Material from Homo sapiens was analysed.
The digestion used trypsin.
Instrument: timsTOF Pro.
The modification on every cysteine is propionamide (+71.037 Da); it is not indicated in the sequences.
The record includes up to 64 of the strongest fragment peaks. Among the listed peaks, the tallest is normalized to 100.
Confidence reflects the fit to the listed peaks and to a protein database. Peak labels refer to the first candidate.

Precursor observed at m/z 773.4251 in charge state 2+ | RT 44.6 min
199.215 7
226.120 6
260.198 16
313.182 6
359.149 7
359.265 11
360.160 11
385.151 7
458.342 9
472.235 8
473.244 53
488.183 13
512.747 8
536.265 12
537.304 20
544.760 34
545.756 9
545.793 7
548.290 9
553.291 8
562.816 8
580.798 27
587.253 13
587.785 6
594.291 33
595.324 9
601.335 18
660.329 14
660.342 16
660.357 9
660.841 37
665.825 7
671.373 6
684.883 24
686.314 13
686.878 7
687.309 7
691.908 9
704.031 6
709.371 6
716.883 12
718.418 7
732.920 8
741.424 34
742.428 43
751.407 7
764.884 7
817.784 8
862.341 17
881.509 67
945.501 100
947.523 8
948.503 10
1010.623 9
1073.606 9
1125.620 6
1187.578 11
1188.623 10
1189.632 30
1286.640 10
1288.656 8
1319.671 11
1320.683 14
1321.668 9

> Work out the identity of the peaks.
260.20 -> y2, 359.27 -> y3, 360.16 -> int(LMD), 458.34 -> y4, 473.24 -> b4, 488.18 -> int(PEM[Oxidation]N), 537.30 -> y9 2+, 544.76 -> b9 2+, 587.25 -> int(PEM[Oxidation]NV), 594.29 -> b10 2+, 601.34 -> b5, 660.34 -> y11 2+, 684.88 -> y12-CH4SO 2+, 686.31 -> int(PEM[Oxidation]NVV), 716.88 -> y12 2+, 741.42 -> precursor-CH4SO 2+, 881.51 -> y8-CH4SO, 945.50 -> y8, 1073.61 -> y9, 1187.58 -> b10, 1188.62 -> y10, 1286.64 -> b11, 1319.67 -> y11, 1320.68 -> y11 isotope

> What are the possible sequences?
ILMDKPEM[Oxidation]NVVLK
Reliability: 0.99

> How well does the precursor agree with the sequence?
The m/z calculates to 773.4226, so the error is +3.2 ppm.